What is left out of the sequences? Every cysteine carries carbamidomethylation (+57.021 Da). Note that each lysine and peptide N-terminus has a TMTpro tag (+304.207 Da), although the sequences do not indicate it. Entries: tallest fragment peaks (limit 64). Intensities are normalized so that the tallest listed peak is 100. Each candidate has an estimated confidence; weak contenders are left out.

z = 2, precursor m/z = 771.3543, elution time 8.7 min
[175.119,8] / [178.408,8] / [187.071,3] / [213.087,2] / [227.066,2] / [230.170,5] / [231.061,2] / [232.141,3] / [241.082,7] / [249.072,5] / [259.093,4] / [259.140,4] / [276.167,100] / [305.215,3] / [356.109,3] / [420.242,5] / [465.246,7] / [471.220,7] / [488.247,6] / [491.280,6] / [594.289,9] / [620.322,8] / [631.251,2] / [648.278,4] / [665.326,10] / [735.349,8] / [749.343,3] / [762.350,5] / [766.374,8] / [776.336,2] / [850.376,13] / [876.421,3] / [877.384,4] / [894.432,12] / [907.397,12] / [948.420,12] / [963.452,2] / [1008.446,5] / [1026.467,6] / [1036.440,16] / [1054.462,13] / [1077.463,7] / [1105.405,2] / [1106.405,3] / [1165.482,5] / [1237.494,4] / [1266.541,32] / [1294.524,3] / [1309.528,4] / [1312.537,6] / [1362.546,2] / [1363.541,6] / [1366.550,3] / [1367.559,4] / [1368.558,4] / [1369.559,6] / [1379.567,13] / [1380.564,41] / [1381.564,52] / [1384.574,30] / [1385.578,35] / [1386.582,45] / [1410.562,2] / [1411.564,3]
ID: CEATQCPDTR
Estimated probability: 99%
Other candidates: none
Molecular formula: C54[13C]7H101N17[15N]2O23S2 | Monoisotopic mass: 1540.6935 Da | Error: +0.4 ppm | Explained intensity: 40% | Cleavages seen: 8 of 9 | Protein match: Importin subunit beta-1 (KPNB1, Q14974) | Protein positions: 223-232 | Protein's organism: Homo sapiens | Neutral mass: 1540.694 Da | Peptide ends: one end was not made by the enzyme | Residues the ladder does not order: P7-D8
Peak assignments:
y(1): 175.119
int. PD: 213.087
y(2)-NH3: 259.140
y(2): 276.167
tag ion: 305.215
b(1): 465.246
y(4)-NH3: 471.220
y(4): 488.247
b(2): 594.289
y(5)-NH3: 631.251
y(5): 648.278
b(3): 665.326
precursor-H2O(2+): 762.350
b(4): 766.374
y(6): 776.336
b(5)-H2O: 876.421
y(7): 877.384
b(5): 894.432
y(8): 948.420
a(6): 1026.467
b(6): 1054.462
y(9): 1077.463
b(8): 1266.541

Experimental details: Taxon: Homo sapiens. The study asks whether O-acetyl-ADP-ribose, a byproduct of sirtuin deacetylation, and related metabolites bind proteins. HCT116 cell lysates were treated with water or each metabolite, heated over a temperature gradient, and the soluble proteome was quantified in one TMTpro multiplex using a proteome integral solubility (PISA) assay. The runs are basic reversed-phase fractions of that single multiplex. The sample: strain: HCT116; material: cell lysate; extract: soluble fraction after 48-58 °C heat gradient; multiplexed treatments: water control, O-acetyl-ADP-ribose, ADP-ribose, nicotinamide, NAD, AMP (1 mM each). Proteolysis: trypsin. Acquisition: HCD on Orbitrap Fusion Lumos.